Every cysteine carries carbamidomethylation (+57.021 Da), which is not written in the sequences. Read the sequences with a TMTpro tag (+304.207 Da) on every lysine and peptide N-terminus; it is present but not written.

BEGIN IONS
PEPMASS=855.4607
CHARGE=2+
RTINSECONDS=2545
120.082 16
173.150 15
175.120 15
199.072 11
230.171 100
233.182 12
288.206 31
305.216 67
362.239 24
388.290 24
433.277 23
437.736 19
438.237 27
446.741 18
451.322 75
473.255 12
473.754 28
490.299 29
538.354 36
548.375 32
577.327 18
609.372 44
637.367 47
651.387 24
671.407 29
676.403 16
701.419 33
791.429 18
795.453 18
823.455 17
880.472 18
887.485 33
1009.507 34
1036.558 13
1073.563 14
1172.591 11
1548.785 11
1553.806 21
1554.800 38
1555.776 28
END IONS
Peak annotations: 451.32: y1 +K | 538.35: y2 +S | 701.42: y3 +Y | 887.49: y5 +GE | 1073.56: y6 +W | 362.24: b1 +G | 433.28: b2 +A | 490.30: b3 +G | 637.37: b4 +F | 823.46: b5 +W | 880.47: b6 +G | 1009.51: b7 +E | 1172.59: b8 +Y | 609.37: a4 | 795.45: a5 | 120.08: F immonium | 305.22: cleaved tag
Candidates:
1. GAGFWGEYSK 0.99
Mods: only the fixed ones
Theoretical neutral mass: 1708.9070 Da
Error: -0.1 ppm
Matched intensity: 49%
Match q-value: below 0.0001
Protein match: Sphingomyelin phosphodiesterase (Smpd1, Q04519)
Taxon: Mus musculus
Precursor neutral mass: 1708.907 Da
Stretches of unproven order: none

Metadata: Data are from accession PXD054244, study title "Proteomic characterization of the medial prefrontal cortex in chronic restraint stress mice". The analysed material came from Mus musculus. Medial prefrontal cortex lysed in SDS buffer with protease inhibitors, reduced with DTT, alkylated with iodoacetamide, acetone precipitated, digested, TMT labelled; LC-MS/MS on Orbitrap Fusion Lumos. The sample: material: medial prefrontal cortex. Peptides were generated by digestion with trypsin. Data were collected on Orbitrap Fusion Lumos.